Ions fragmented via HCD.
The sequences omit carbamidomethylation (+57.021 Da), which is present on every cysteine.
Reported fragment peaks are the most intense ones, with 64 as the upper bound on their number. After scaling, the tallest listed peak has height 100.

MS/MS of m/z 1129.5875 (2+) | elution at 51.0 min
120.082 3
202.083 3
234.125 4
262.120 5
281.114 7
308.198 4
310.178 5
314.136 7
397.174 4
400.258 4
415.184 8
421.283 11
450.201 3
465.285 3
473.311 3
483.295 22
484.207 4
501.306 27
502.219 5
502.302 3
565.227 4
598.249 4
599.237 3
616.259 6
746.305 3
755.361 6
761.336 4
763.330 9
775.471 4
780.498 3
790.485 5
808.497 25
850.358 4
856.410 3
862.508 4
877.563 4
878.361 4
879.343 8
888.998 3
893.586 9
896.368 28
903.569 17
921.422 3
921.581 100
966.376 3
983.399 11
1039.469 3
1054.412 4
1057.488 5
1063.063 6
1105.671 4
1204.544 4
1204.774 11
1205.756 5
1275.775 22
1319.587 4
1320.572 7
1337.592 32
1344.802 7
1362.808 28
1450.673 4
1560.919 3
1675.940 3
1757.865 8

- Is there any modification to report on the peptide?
  No, none to report.

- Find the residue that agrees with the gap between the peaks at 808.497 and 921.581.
  Observed 113.084, residue mass 113.084, matched to leucine or isoleucine (L/I).

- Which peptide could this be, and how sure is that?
  KGTLTPPIIPSVASPTDTSNFD (0.99)

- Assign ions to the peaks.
  921.581 b9, 1337.592 y13, 1362.808 b14, 896.368 y8, 501.306 b5, 808.497 b8, 483.295 b5-H2O, 1275.775 b13, 903.569 b9-H2O, 421.283 int PPII, 983.399 y9, 893.586 a9, 879.343 y8-NH3, 1757.865 y17, 415.184 int PTDT, 1344.802 b14-H2O, 314.136 int PTD, 1320.572 y13-NH3, 281.114 y2, 616.259 int PTDTSN, 1063.063 b21²⁺, 262.120 int NF, 790.485 b8-H2O, 502.219 int PTDTS, 400.258 b4, 565.227 y5-H2O, 234.125 int NF-CO, 308.198 int PPI, 1105.671 b11, 878.361 y8-H2O, 1319.587 y13-H2O, 1450.673 y14, 473.311 a5, 966.376 y9-NH3, 888.998 b18²⁺, 1675.940 b17, 1560.919 b16, 780.498 a8, 120.082 immonium F, 202.083 int SN, 450.201 int TSNF

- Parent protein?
  cGMP-dependent protein kinase 1 (PRKG1, Q13976), residues 629 to 650.